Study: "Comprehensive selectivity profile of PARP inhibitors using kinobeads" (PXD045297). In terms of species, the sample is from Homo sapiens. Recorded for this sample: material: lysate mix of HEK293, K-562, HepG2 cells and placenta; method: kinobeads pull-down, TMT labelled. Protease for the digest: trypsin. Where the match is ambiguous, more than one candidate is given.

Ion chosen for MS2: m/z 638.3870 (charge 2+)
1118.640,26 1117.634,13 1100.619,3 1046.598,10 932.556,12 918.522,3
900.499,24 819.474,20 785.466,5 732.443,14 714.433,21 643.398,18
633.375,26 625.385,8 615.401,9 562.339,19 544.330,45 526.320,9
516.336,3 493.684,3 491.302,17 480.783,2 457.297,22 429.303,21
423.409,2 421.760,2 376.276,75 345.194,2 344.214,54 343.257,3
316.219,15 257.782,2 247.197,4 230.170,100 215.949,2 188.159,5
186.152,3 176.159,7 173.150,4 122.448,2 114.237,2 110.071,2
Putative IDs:
  (+229.16)-NLSVAADK(+229.16), 0.99
PTMs: a TMT 6/10/11-plex tag on the N-terminus and a TMT 6/10/11-plex tag on K8 | Formula: C50[13C]8H100N12[15N]2O17 | Matched intensity: 84% | Protein match: Tyrosine-protein kinase JAK1 (JAK1, P23458) | Protein's organism: Homo sapiens
Peak identities: 230.170 cleaved tag | 316.219 a_1 | 344.214 b_1 | 376.276 y_1 | 429.303 a_2 | 457.297 b_2 | 491.302 y_2 | 516.336 a_3 | 526.320 b_3-H2O | 544.330 b_3 | 562.339 y_3 | 615.401 a_4 | 625.385 b_4-H2O | 633.375 y_4 | 643.398 b_4 | 714.433 b_5 | 732.443 y_5 | 785.466 b_6 | 819.474 y_6 | 900.499 b_7 | 932.556 y_7